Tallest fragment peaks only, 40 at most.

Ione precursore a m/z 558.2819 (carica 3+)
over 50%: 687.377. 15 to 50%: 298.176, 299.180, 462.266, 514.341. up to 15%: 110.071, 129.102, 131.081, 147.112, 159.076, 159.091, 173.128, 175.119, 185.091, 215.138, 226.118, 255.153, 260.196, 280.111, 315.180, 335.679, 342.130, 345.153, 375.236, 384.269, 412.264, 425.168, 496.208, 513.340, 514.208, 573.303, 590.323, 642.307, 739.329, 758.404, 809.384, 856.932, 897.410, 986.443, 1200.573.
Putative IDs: {"SAWKPDETAPQSSLR": 0.99}
Molecular formula: C72H113N21O25 | Theoretical neutral mass: 1671.8216 Da | Precursor mass error: +1.3 ppm | Share of listed intensity explained: 56% | Precursor neutral mass: 1671.824 Da | Residues whose order the peaks leave open: S1-A2, P5-T8, S13-L14
Annotation:
a(2) 131.081
b(2) 159.076
immonium W 159.091
y(1) 175.119
int(PQ) 226.118
int(WK) 315.180
y(6)-NH3++ 335.679
int(PDE) 342.130
b(3) 345.153
y(3) 375.236
y(4) 462.266
y(5)-NH3 573.303
y(5) 590.323
y(6) 687.377
y(7) 758.404
b(8)-H2O 897.410
b(9) 986.443
y(11) 1200.573

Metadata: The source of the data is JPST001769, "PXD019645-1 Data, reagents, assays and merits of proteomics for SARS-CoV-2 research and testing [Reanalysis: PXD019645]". The proteins had been digested by trypsin. The instrument used was Orbitrap Fusion Lumos.